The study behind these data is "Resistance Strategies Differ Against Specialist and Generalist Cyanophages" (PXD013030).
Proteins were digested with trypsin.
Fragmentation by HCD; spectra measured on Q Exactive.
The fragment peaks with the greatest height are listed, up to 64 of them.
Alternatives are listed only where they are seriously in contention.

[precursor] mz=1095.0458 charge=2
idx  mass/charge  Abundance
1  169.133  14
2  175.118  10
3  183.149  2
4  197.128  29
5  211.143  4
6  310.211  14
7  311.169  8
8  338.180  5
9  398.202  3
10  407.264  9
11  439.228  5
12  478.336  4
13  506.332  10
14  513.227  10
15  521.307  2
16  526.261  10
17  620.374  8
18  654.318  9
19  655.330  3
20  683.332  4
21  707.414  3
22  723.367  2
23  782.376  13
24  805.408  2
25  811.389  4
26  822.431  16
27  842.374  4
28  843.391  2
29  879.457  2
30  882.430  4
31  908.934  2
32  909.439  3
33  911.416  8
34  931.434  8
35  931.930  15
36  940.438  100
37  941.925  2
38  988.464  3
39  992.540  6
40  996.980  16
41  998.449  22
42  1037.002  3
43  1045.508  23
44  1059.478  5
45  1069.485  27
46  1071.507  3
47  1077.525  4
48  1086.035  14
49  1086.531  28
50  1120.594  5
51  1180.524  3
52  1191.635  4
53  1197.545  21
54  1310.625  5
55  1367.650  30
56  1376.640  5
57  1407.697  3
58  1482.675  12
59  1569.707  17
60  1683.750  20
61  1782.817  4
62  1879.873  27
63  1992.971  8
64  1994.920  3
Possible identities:
1. VPLPVNSDGLQASEQQSTYR	confident, 99%
Modifications: none
Molecular formula: C93H149N27O34
Monoisotopic mass: 2188.0760 Da
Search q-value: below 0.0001
Observed mass: 2188.077 Da
What each peak is: y1 = 175.118 | y2 = 338.180 | y3 = 439.228 | y4 = 526.261 | y5 = 654.318 | y6 = 782.376 | y7 = 911.416 | y8 = 998.449 | y9 = 1069.485 | y10 = 1197.545 | y11 = 1310.625 | y12 = 1367.650 | y13 = 1482.675 | y14 = 1569.707 | y15 = 1683.750 | y15++ = 842.374 | y16 = 1782.817 | y17 = 1879.873 | y17++ = 940.438 | y18++ = 996.980 | y19++ = 1045.508 | b2 = 197.128 | b3 = 310.211 | b4 = 407.264 | b5 = 506.332 | b6 = 620.374 | b8 = 822.431 | b9 = 879.457 | b10 = 992.540 | b11 = 1120.594 | b12 = 1191.635 | b14 = 1407.697 | y10-NH3 = 1180.524 | y17-H2O++ = 931.434 | y17-NH3++ = 931.930 | y18-NH3++ = 988.464 | y19-NH3++ = 1037.002 | b8-NH3 = 805.408 | a2 = 169.133 | a5 = 478.336 | precursor-H2O++ = 1086.035 | precursor-NH3++ = 1086.531 | int PL-CO = 183.149 | int PL = 211.143 | int PVN = 311.169 | int PVNS = 398.202 | int PVNSD = 513.227 | int PLPVN = 521.307